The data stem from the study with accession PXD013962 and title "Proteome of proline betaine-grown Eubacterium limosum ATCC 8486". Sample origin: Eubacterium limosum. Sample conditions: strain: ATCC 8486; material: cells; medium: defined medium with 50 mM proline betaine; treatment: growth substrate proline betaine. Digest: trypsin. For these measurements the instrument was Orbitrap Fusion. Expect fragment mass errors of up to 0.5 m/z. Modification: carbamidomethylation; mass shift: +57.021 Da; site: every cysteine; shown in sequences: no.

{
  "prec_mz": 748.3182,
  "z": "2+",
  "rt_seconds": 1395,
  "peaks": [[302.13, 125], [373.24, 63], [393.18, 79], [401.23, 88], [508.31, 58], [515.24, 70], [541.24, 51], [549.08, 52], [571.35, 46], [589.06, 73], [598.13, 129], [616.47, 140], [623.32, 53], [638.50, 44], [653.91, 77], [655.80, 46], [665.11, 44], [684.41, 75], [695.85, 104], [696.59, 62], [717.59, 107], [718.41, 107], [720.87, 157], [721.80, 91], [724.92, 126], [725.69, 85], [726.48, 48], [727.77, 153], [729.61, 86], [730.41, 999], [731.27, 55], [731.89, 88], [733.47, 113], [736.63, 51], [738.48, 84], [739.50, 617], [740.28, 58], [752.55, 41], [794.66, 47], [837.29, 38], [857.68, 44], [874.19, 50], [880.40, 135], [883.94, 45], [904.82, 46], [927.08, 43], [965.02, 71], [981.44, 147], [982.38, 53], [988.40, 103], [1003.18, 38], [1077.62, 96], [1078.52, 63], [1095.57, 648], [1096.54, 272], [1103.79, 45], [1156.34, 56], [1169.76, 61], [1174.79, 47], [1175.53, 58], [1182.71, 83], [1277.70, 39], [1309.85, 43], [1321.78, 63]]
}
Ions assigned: {"393.18": "y3", "508.31": "y4", "623.32": "y5", "880.40": "y7", "981.44": "y8", "1095.57": "y9", "302.13": "b3", "401.23": "b4", "515.24": "b5", "988.40": "b9", "373.24": "a4", "598.13": "y10++ or b6-H2O", "739.50": "precursor-H2O++", "982.38": "y8 M+1", "1096.54": "y9 M+1"}
Best candidate: DADVNTQEDDAFR
How sure: 99%
Modified residues: none
Monoisotopic mass: 1494.6223 Da
Mass error: -0.3 ppm
Cleavages seen: 7 of 12
From protein: Uncharacterized protein (B2M23_15380, A0AAC9W3M5)
Residues: 31-43
Taxon: Eubacterium limosum
Measured neutral mass: 1494.622 Da